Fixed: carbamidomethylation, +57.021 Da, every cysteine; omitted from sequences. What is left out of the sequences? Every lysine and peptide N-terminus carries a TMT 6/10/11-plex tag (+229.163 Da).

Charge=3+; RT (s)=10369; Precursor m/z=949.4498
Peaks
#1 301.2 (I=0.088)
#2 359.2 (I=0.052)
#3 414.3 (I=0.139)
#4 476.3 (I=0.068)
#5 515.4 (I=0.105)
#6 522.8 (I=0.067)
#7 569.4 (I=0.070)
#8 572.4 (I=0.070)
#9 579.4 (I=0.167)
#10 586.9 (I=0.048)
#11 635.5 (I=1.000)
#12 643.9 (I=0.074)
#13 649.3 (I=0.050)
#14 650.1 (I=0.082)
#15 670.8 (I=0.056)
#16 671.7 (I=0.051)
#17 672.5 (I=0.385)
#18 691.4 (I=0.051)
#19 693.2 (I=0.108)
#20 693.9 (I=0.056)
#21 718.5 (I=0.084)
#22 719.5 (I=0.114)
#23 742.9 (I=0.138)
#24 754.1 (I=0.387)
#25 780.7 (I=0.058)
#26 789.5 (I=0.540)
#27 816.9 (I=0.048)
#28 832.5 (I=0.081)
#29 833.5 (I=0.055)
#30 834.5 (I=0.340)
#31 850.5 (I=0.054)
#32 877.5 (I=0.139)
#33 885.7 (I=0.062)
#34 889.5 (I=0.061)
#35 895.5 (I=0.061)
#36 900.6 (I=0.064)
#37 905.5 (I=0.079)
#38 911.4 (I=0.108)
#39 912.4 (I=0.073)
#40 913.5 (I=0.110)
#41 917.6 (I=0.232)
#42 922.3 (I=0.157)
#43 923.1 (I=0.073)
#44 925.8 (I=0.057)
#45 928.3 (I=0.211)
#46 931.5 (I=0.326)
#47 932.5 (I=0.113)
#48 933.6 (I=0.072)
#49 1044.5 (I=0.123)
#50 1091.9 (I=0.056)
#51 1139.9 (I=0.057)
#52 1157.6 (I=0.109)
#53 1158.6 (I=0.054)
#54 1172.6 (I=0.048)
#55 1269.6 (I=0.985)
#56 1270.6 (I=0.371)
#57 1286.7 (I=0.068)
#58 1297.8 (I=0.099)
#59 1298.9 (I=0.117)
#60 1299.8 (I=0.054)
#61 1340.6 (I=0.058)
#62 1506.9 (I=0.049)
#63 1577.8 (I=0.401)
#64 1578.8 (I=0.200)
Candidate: CPEDSILIEGYAPPGECCPLPSR 90%
Monoisotopic mass: 2845.3288 Da | Mass error: -0.4 ppm | Protein match: Cysteine-rich motor neuron 1 protein (Crim1, Q9JLL0) | Position in protein: 187-209 | Protein's organism: Mus musculus | Measured neutral mass: 2845.328 Da | Order taken from the database: C1-I6, P14-E16, P19-L20, P21-R23
Peak labels: 359.2 y3 | 569.4 y5 | 579.4 b8++ | 586.9 y10++ | 635.5 y11++ | 670.8 y12++ | 672.5 b10++ | 754.1 b11++ | 789.5 b12++ | 877.5 b14-H2O++ | 889.5 y7 | 913.5 b6-H2O | 931.5 b6 | 932.5 b6 isotope | 1044.5 b7 | 1157.6 b8 | 1158.6 b8 isotope | 1172.6 y10 | 1269.6 y11 | 1270.6 y11 isotope | 1286.7 b9 | 1340.6 y12 | 1506.9 b11 | 1577.8 b12 | 1578.8 b12 isotope

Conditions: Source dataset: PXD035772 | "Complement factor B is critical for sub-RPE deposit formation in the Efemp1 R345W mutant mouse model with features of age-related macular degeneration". The origin of the sample is Mus musculus. Protein digestion was performed with trypsin. Spectra from Orbitrap Fusion Lumos, fragmentation method CID. Fragment tolerance: 0.5 m/z.